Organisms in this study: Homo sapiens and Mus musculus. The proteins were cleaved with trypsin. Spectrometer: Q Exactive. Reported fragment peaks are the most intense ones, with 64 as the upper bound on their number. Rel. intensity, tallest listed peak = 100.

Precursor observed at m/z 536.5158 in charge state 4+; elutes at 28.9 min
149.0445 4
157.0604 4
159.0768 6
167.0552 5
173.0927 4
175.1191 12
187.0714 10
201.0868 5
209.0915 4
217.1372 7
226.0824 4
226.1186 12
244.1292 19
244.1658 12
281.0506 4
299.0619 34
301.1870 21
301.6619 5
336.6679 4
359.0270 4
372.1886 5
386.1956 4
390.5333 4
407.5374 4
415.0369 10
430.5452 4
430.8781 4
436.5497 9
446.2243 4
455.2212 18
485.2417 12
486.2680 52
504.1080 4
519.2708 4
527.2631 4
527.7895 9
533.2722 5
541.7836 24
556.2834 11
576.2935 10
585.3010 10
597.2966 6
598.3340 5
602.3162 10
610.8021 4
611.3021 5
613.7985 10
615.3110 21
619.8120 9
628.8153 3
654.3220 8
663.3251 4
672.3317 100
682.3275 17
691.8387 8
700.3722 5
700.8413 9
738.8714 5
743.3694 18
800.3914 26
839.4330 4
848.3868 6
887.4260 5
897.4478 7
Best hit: KDPSKNQGGGLSSSGAGEGQGPK
Estimated probability: 0.99
PTMs: none; Elemental formula: C86H143N29O35; Monoisotopic mass: 2142.0301 Da; Backbone bonds with an ion: 12 of 22; Protein match: Bifunctional glutamate/proline--tRNA ligase (EPRS1, P07814); Position in protein: 987-1009; Measured neutral mass: 2142.034 Da
Fragment assignments:
m/z 672.3317: y_7
m/z 486.2680: y_5
m/z 800.3914: y_9
m/z 541.7836: b_11^2
m/z 615.3110: y_6
m/z 301.1870: y_3
m/z 244.1292: b_2
m/z 743.3694: y_8
m/z 485.2417: b_10^2
m/z 244.1658: y_2
m/z 226.1186: b_2-18
m/z 187.0714: int GE
m/z 585.3010: b_12^2
m/z 576.2935: b_12-18^2
m/z 700.8413: b_15^2
m/z 619.8120: b_13-18^2
m/z 654.3220: y_7-18
m/z 691.8387: b_15-18^2
m/z 159.0768: int GE-28
m/z 597.2966: y_6-18
m/z 372.1886: y_8^2
m/z 887.4260: y_10
m/z 533.2722: b_11-17^2
m/z 663.3251: b_14-18^2
m/z 336.6679: y_7^2
m/z 390.5333: b_12^3
m/z 628.8153: b_13^2